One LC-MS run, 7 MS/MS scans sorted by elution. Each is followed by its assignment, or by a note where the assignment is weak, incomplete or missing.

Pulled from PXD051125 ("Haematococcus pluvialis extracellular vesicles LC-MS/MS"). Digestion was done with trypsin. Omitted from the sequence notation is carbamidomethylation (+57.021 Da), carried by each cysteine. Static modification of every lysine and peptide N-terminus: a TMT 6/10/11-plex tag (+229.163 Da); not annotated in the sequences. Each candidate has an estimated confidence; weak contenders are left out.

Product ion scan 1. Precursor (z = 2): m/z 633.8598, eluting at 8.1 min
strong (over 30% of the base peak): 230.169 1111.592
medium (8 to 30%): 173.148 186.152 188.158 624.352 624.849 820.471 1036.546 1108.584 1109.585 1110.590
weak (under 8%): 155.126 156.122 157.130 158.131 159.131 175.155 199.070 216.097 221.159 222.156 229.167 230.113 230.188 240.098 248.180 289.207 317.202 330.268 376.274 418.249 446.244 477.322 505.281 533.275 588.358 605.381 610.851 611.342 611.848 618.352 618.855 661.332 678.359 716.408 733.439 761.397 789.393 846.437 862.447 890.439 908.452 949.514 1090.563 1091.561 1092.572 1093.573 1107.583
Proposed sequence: SESQQTK via the M+1 peak
Confidence in the match: almost certain
Also possible: none close
Formula: C47[13C]8H94N12[15N]2O19; Protein: ATP synthase subunit beta, chloroplastic (atpB, A0A0S2IDH6)
Matched peaks: tag ion (230.169) | a1 (289.207) | b1 (317.202) | y1 (376.274) | a2 (418.249) | b2 (446.244) | y2 (477.322) | a3 (505.281) | b3 (533.275) | y3-NH3 (588.358) | y3 (605.381) | p-H2O++ (624.352) | p-NH3++ (624.849) | b4 (661.332) | y4-NH3 (716.408) | y4 (733.439) | a5 (761.397) | b5 (789.393) | y5 (820.471) | a6 (862.447) | b6 (890.439) | y6 (949.514)

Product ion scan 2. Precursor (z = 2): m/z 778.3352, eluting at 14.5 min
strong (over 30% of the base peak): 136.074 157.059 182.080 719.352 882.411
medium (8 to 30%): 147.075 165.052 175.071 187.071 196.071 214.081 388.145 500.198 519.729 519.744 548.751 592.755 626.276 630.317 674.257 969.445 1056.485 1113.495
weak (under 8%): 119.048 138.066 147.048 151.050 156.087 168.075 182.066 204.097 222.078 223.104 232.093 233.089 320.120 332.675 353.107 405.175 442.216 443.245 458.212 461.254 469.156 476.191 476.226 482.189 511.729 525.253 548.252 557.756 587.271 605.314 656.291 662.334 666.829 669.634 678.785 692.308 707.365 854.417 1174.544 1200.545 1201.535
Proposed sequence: GSSSGGGYSSGSSSY
Confidence in the match: almost certain
Also possible: none close
Formula: C60[13C]4H95N16[15N]O28; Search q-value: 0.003; Protein: Keratin, type II cytoskeletal 2 epidermal (KRT2, P35908)
Matched peaks: Imm-Y (136.074) | int. SS-CO (147.075) | int. SS-H2O (157.059) | int. SS (175.071) | y1 (182.080) | int. SSG-H2O (214.081) | int. SSG (232.093) | b3-H2O (443.245) | b3 (461.254) | y5-H2O (482.189) | y5 (500.198) | b5 (605.314) | b6 (662.334) | y7 (674.257) | b7 (719.352) | a8 (854.417) | b8 (882.411) | b9 (969.445) | b10 (1056.485) | b11 (1113.495) | b12 (1200.545)

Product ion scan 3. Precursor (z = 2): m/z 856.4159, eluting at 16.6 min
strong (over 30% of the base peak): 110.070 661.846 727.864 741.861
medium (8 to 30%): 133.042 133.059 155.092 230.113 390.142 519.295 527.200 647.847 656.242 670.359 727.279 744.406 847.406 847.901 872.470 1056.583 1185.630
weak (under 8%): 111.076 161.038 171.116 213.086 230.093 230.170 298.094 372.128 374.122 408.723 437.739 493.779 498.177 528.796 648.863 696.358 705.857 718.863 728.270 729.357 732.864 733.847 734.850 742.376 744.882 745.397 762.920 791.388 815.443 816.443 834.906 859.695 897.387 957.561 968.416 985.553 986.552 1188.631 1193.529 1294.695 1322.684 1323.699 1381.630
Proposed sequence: TTSPQAGLAEHCPN
Confidence in the match: almost certain
Also possible: none close
Formula: C68[13C]4H115N20[15N]O25S; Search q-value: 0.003; Protein: NADPH dependent alkenal/alkenone reductase (HaLaN_08392, A0A699YTU6)
Matched peaks: Imm-H (110.070) | Imm-C(cam) (133.042) | y1 (133.059) | y2-NH3 (213.086) | y2 (230.113) | tag ion (230.170) | int. HC (298.094) | y3 (390.142) | int. AEHC (498.177) | b3 (519.295) | y4 (527.200) | y5 (656.242) | b11++ (661.846) | y6 (727.279) | b12++ (741.861) | b5 (744.406) | b6 (815.443) | p-H2O++ (847.406) | p-NH3++ (847.901) | b7 (872.470) | y8 (897.387) | y9 (968.416) | b8 (985.553) | b8 M+1 (986.552) | b9 (1056.583) | b10 (1185.630) | y11 (1193.529) | a11 (1294.695) | b11 (1322.684)

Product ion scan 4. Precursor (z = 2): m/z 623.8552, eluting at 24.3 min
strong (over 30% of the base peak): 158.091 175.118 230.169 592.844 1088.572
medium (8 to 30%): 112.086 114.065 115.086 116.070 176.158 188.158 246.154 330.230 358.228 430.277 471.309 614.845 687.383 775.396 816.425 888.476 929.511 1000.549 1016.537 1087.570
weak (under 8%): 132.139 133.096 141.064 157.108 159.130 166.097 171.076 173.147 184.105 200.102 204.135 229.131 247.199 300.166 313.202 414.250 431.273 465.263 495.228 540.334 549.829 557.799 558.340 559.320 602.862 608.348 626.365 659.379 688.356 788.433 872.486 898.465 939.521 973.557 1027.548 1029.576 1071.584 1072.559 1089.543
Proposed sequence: QLSEELAAR via the M+1 peak
Confidence in the match: almost certain
Also possible: none close
Formula: C50[13C]4H93N14[15N]O18; Protein: Dehydrogenase/reductase SDR family member 12 (HaLaN_21466, A0A699ZW21)
Matched peaks: Imm-R-NH3 (112.086) | y1-H2O (157.108) | y1-NH3 (158.091) | y1 (175.118) | y2-NH3 (229.131) | tag ion (230.169) | y2 (246.154) | y3-NH3 (300.166) | a1 (330.230) | b1 (358.228) | y4 (430.277) | b2 (471.309) | b3-H2O (540.334) | b3 (558.340) | y5 (559.320) | p-NH3++ (614.845) | b4 (687.383) | y6 (688.356) | y7 (775.396) | a5 (788.433) | b5 (816.425) | y8 (888.476) | b6 (929.511) | b7 (1000.549) | b8 (1071.584)

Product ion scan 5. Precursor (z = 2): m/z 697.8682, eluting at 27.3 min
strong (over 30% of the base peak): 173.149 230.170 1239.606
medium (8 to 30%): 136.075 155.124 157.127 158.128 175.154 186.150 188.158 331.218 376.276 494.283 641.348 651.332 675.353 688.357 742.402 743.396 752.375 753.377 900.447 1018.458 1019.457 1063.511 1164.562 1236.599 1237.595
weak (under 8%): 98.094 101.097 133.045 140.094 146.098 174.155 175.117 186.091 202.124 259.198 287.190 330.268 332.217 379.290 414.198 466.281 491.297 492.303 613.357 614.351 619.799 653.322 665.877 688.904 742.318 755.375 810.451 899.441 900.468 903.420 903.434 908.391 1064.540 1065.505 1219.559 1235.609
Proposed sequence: TYFTCDK via the M+2 peak
Confidence in the match: almost certain
Also possible: none close
Formula: C57[13C]8H99N11[15N]2O18S; Protein: PSI domain-containing protein (HaLaN_14541, A0A699ZPL3)
Matched peaks: Imm-Y (136.075) | tag ion (230.170) | b1 (331.218) | y1 (376.276) | a2 (466.281) | y2 (491.297) | b2 (494.283) | a3 (613.357) | b3 (641.348) | y3 (651.332) | p-NH3++ (688.357) | b4 (742.402) | y4 (752.375) | y4 M+1 (753.377) | y5 (899.441) | y5 M+1 (900.447)

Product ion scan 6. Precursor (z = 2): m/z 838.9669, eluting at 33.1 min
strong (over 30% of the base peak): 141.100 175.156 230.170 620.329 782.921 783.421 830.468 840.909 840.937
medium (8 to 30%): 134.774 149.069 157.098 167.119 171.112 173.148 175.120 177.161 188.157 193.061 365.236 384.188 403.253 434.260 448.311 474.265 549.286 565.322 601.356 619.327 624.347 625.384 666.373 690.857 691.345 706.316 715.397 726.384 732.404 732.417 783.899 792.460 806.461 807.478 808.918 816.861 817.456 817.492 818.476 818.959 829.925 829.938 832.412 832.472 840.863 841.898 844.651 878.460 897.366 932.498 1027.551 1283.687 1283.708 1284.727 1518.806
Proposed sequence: YPELPAEEAAK via the M+1 peak
Confidence in the match: less likely
Also possible: none close
Matched peaks: tag ion (230.170) | a1 (365.236) | b3 (619.327) | b3 M+1 (620.329) | b4 (732.417) | y10 (1283.708)

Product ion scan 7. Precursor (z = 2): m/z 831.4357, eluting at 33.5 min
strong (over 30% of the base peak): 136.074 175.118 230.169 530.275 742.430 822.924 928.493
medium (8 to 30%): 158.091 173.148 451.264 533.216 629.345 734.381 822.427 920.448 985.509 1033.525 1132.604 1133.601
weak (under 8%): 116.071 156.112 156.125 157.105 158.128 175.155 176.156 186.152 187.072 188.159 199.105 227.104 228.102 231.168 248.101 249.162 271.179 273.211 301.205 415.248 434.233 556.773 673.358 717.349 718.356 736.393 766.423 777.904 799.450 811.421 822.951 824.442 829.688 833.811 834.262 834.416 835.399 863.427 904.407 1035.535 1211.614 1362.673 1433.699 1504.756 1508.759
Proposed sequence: ANDVIGEGPEYLR
Confidence in the match: almost certain
Also possible: none close
Formula: C70[13C]4H117N18[15N]O24; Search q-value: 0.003; Protein: Expressed protein (HaLaN_27084, A0A6A0A7Z1)
Matched peaks: Imm-Y (136.074) | y1-NH3 (158.091) | y1 (175.118) | int. GE (187.072) | int. PE-CO (199.105) | int. PE (227.104) | tag ion (230.169) | y2-NH3 (271.179) | a1 (273.211) | b1 (301.205) | b2 (415.248) | y3-NH3 (434.233) | y3 (451.264) | b3 (530.275) | b4 (629.345) | y6-NH3 (717.349) | y6 (734.381) | b5 (742.430) | b6 (799.450) | p-H2O++ (822.427) | p-NH3++ (822.924) | y7 (863.427) | y8 (920.448) | b7 (928.493) | b8 (985.509) | y9 (1033.525) | y10 (1132.604) | y10 M+1 (1133.601) | b10 (1211.614)